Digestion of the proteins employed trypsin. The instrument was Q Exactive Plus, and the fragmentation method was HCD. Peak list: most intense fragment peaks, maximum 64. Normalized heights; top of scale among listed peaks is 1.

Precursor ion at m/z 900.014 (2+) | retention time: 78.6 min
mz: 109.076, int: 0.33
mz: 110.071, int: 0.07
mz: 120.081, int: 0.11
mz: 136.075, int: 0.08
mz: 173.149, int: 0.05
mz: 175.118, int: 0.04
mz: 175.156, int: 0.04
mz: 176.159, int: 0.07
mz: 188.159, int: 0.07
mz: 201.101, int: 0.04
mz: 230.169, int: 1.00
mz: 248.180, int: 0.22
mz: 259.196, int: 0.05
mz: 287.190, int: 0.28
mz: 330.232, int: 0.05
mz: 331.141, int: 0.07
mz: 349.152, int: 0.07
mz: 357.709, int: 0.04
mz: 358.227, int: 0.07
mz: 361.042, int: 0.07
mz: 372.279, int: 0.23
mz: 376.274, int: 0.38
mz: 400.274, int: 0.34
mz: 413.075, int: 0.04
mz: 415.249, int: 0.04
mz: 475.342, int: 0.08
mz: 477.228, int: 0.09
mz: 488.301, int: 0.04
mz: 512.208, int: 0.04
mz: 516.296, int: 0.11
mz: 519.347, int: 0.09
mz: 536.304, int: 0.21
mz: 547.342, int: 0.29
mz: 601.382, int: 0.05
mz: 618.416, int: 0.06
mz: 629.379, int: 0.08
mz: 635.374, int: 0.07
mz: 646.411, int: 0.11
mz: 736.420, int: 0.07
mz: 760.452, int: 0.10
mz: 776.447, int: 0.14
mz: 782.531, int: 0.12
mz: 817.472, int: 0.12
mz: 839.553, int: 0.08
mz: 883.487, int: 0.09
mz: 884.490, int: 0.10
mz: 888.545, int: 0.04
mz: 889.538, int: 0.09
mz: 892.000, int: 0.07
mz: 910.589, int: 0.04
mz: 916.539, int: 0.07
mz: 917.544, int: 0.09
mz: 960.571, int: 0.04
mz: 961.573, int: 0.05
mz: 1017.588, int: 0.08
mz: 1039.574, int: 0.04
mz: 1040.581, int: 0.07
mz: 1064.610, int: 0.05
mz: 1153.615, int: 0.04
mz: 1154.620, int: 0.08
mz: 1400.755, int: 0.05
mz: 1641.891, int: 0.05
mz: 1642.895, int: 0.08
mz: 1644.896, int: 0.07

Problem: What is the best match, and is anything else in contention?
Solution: (tmt)-GIFVNGVFTVC(cam)K(tmt) - secure, 99%

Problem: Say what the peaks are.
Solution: 120.081 = F immonium; 230.169 = intact tag; 259.196 = a1; 287.190 = b1; 372.279 = a2; 376.274 = y1; 400.274 = b2; 519.347 = a3; 536.304 = y2; 547.342 = b3; 618.416 = a4; 635.374 = y3; 646.411 = b4; 736.420 = y4; 760.452 = b5; 817.472 = b6; 883.487 = y5; 884.490 = y5 13C; 888.545 = a7; 916.539 = b7; 1039.574 = y7; 1153.615 = y8

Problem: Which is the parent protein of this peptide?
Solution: Pyrin and HIN domain-containing protein 1-like (Ifi214, Q504N7), residues 340 to 351; number of other genes with the same peptide: 1.

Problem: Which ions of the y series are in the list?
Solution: y1, y2, y3, y4, y5, y7 and y8.

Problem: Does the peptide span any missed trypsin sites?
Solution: No missed sites.

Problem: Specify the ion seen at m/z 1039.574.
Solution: m/z 1039.574 is due to y7, that is, the last 7 residues (GVFTVCK), charge 1+.